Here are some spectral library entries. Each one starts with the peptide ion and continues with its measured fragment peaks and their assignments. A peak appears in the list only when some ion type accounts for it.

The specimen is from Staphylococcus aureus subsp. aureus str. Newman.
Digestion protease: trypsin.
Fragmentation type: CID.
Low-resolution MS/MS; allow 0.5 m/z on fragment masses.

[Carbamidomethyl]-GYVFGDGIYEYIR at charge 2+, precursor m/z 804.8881
250.15|19 a2; 278.07|23 b2; 288.16|7 y2; 377.16|48 b3; 378.23|11 b3 iso1; 451.31|17 y3; 524.19|8 b4; 580.37|20 y4;
666.51|26 y11++; 696.44|17 b6; 743.45|73 y5; 744.49|22 y5 iso1; 747.90|6 y12++; 753.53|9 b7; 796.17|21 p-H2O++; 856.65|8 y6;
866.44|23 b8; 867.57|9 b8 iso1; 913.57|36 y7; 914.54|23 y7 iso1; 1028.62|23 y8; 1029.68|28 b9; 1085.67|90 y9; 1086.63|46 y9 iso1;
1158.52|10 b10; 1232.70|100 y10; 1233.67|61 y10 iso1; 1331.76|35 y11; 1332.81|23 y11 iso1
Confidence: fairly high, 85%

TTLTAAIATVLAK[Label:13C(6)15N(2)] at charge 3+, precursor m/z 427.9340
155.19|18 y1; 175.17|27 a2; 203.14|25 b2; 226.25|19 y2; 353.30|38 y7-H2O++; 372.23|49 b8++; 438.42|36 y4; 522.47|21 y5-NH3;
528.96|36 b11++; 531.45|79 y11-H2O++ or a6; 539.44|100 y5; 541.42|47 b6-H2O; 559.40|95 b6; 610.56|100 y6; 654.48|20 b7-H2O; 672.54|49 b7
Confidence: high, 99%